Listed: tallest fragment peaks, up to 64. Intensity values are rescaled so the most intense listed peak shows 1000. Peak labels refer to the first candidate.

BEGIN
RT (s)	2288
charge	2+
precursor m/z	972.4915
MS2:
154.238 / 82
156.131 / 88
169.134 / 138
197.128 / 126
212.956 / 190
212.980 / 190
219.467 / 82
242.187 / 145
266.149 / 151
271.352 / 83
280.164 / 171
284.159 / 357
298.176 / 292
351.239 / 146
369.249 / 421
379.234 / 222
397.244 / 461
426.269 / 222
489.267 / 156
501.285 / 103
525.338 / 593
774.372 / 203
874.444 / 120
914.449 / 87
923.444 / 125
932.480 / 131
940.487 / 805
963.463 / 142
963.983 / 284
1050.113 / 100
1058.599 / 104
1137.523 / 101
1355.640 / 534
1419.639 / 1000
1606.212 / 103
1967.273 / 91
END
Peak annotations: y_4 (489.27), y_10 (1137.52), y_13 +PNA (1419.64), y_14^2 +K (774.37), b_2 +VP (197.13), b_3 +S (284.16), b_4 +I (397.24), b_5 +K (525.34), y_13-64 (1355.64), y_17-17^2 (914.45), b_3-18 (266.15), b_4-18 (379.23), a_2 (169.13), a_4 (369.25), prec-64^2 (940.49), prec-17^2 (963.98), int(IK) (242.19), int(PSI-18) (280.16), int(PSI) (298.18), int(PSIK) (426.27)
Peptide call: VPSIKPNAGEESVM[+15.9949]NLDK
Conf.: 0.90
Modifications: oxidation on M14; Molecular formula: C82H138N22O30S; Calculated monoisotopic mass: 1942.9670 Da; Share of listed intensity explained: 77%; Backbone bonds with an ion: 6 of 17; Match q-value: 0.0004; From protein: Succinate dehydrogenase [ubiquinone] flavoprotein subunit, mitochondrial (SDHA, P31039); Position in protein: 482-499; Taxon: Bos taurus; Neutral mass: 1942.968 Da

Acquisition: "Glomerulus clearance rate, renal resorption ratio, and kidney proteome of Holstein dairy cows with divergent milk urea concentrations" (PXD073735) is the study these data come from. The sample is from Bos taurus. Proteolysis: trypsin. Note that the instrument was Q Exactive HF.